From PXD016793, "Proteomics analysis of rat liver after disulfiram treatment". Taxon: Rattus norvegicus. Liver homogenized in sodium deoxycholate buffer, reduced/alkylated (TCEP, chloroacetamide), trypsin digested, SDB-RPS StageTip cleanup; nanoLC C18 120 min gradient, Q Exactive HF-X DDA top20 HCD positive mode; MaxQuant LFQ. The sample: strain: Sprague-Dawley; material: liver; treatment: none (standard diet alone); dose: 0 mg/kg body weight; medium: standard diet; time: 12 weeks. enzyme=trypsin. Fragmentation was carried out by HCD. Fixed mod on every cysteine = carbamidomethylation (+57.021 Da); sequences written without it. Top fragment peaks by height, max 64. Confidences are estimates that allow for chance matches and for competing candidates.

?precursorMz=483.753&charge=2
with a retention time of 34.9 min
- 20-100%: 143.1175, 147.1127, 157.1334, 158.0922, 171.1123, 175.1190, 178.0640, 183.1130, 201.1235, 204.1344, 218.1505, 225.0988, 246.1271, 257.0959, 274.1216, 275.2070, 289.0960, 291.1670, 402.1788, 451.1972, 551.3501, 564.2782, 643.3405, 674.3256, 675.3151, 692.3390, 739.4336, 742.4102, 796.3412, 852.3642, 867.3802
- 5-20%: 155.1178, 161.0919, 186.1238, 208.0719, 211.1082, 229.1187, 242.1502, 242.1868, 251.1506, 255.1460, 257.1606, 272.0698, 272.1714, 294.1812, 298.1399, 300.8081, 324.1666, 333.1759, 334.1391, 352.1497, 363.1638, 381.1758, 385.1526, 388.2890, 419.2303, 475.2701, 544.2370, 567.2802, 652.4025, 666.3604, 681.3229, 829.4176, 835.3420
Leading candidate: SHVEELPR
Confidence: 0.90
PTMs: none; Elemental formula: C41H67N13O14; Monoisotopic mass: 965.4930 Da; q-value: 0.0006; Protein's organism: Rattus norvegicus; Order not shown by the fragments: S1-H2, E4-L6
Assignments: 158.09 (y1-NH3+); 175.12 (y1+); 225.10 (b2+); 255.15 (y2-NH3+); 272.17 (y2+); 324.17 (b3+); 643.34 (y5+); 742.41 (y6+)
Looks chimeric with: LCQLCSGK (2+), giving 147.11 (y1+); 204.13 (y2+); 274.12 (b2+); 291.17 (y3+); 402.18 (b3+); 451.20 (y4+); 564.28 (y5+); 692.34 (y6+); 852.36 (y7+)